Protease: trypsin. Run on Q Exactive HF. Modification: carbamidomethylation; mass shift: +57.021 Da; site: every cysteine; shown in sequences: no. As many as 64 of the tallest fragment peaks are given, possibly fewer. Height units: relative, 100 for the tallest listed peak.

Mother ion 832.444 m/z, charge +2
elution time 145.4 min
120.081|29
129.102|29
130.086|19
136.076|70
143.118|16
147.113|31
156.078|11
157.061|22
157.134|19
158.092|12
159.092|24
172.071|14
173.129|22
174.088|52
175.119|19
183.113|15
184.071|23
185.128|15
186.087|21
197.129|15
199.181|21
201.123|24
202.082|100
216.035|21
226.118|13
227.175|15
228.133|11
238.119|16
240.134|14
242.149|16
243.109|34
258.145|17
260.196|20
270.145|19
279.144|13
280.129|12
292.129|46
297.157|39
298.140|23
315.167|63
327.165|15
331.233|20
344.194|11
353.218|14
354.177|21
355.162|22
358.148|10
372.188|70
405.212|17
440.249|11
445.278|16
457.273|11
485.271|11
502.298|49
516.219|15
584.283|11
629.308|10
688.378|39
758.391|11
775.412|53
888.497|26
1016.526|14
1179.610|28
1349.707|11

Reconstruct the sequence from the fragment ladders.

Precursor at m/z 832.444 and 2+, hence neutral mass 1662.873 Da.

y ions in order from the C-terminus, measured from water plus a proton (19.018):
y1 147.113: +128.095 = K
y2 260.196: +113.083 = L/I
y3 331.233: +71.037 = A
y4 445.278: +114.045 = N
y5 502.298: +57.020 = G
y6 688.378: +186.080 = W
y7 775.412: +87.034 = S
y8 888.497: +113.085 = L/I
y10 1179.610: +291.113 = possibly Q + Y (order not shown)
y12 1349.707: +170.097 = possibly A + V, or G + L/I (order not shown)
The gap from the last y ion to the whole peptide (MH+) is 314.17, which corresponds to possibly K + W (order not shown)

Stepping through the b ions from the N-terminus, beginning from a proton (1.007):
b2 202.082: +201.075 = possibly N + S (order not shown)
b3 315.167: +113.085 = L/I
b4 372.188: +57.021 = G
b5 485.271: +113.083 = L/I

Combined: <201.075>LGL<291.113>LSWGNALK. These steps give only the mass of each gap. Read L as L or I.

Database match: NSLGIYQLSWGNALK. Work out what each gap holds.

201.075 = NS (calculated 201.075)
291.113 = YQ (calculated 291.122)
Calculated mass 1662.873 Da; observed 1662.873 Da.

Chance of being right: 0.99
Identified fragments: 129.102 is y1-H2O, 130.086 is y1-NH3, 136.076 is imm. Y, 147.113 is y1, 157.134 is int. AL-CO, 158.092 is int. NA-CO, 159.092 is imm. W, 172.071 is int. GN, 173.129 is int. SL-CO, 174.088 is a2, 183.113 is int. SL-H2O, 184.071 is b2-H2O, 185.128 is int. AL, 186.087 is int. NA, 201.123 is int. SL, 202.082 is b2, 240.134 is int. SLG-H2O, 242.149 is int. QL, 243.109 is int. GNA, 258.145 is int. SLG, 260.196 is y2, 292.129 is int. YQ, 297.157 is b3-H2O, 298.140 is b3-NH3, 315.167 is b3, 331.233 is y3, 344.194 is a4, 354.177 is b4-H2O, 355.162 is b4-NH3, 358.148 is int. WGN, 372.188 is b4, 405.212 is int. IYQ, 445.278 is y4, 485.271 is b5, 502.298 is y5, 688.378 is y6, 758.391 is b7-H2O, 775.412 is y7, 888.497 is y8, 1179.610 is y10, 1349.707 is y12